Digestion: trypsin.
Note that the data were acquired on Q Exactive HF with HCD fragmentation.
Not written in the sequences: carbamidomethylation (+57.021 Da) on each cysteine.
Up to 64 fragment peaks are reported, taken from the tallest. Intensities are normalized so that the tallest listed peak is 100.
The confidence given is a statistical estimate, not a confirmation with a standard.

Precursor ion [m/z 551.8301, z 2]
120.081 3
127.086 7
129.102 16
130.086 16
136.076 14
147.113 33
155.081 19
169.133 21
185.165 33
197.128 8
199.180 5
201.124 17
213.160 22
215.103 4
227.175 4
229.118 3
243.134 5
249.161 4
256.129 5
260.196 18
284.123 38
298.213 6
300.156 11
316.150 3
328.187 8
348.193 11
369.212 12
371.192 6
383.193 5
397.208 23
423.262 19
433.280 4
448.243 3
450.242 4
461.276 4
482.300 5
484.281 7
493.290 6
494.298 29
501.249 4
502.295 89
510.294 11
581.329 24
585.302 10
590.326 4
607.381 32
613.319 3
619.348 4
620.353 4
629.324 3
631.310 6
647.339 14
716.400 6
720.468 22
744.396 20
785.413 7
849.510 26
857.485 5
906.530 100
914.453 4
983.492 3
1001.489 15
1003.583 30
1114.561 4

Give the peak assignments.
y1 at 147.11, y2 at 260.20, y3 at 423.26, y4 at 494.30, y5 at 607.38, y6 at 720.47, y7 at 849.51, y8 at 906.53, y9 at 1003.58, y9++ at 502.30, b2 at 197.13, b4 at 383.19, y1-H2O at 129.10, y1-NH3 at 130.09, y9-H2O++ at 493.29, a2 at 169.13, int. PG-CO at 127.09, int. PG at 155.08, int. IL-CO at 199.18, int. IL at 227.18, int. EI at 243.13, int. PGE at 284.12, int. ILA at 298.21, int. GEI at 300.16, int. LAY at 348.19, int. PGEI at 397.21, int. ILAY at 461.28, int. PGEIL at 510.29, int. PGEILA at 581.33, immonium Y at 136.08

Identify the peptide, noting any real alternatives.
VPGEILAYLK (99%)

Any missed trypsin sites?
None present.

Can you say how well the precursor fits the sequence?
Calculated m/z 551.8290 implies an error of +2.0 ppm.

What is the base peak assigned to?
The annotation at m/z 906.530 is y8, which stands for the last 8 residues (GEILAYLK), charge 1+.

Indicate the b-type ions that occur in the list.
b2 and b4.